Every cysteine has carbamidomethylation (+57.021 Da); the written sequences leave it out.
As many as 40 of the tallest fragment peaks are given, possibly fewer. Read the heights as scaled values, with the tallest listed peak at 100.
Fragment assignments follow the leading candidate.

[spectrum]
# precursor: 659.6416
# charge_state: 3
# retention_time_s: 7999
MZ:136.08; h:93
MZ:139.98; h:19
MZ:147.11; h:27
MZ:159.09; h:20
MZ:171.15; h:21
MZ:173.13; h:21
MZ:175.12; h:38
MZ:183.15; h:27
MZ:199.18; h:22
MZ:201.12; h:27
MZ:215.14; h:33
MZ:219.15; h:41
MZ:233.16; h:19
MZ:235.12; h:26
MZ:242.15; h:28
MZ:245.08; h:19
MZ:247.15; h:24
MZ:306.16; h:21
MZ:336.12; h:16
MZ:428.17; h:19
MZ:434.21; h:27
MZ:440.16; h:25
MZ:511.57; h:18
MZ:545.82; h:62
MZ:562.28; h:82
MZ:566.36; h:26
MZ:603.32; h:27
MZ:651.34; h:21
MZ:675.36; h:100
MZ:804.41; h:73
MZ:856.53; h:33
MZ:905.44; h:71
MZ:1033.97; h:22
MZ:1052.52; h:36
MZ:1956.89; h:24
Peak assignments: y5 675.36, y4 562.28, y6 804.41, y7 905.44, a2 219.15, y1 175.12, y8 1052.52, internal LQ 242.15, internal SL 201.12, y3 434.21, b2 247.15, y2 306.16, internal SL-CO 173.13, internal DE 245.08
Assignment: VFDESLSM[+15.9949]FTELQQMR
P(correct): 99%
Elemental formula: C85H133N21O29S2
Precursor error: +0.5 ppm
Matched intensity: 50%
Backbone bonds with an ion: 9 of 15
Protein's organism: Mus musculus
Precursor neutral mass: 1975.903 Da
Order taken from the database: V1-F2, D3-M8

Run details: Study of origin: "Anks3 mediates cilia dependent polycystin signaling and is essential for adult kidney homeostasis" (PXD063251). The sample derives from Mus musculus. Recorded for this sample: strain: Pkd1 flox/flox; Pax8rtTA; TetOCre; material: primary kidney cell culture; extract: anti-Anks3 immunoprecipitate, 75 kDa gel band. The protease used was trypsin. Mass spectrometer used: Q Exactive Plus.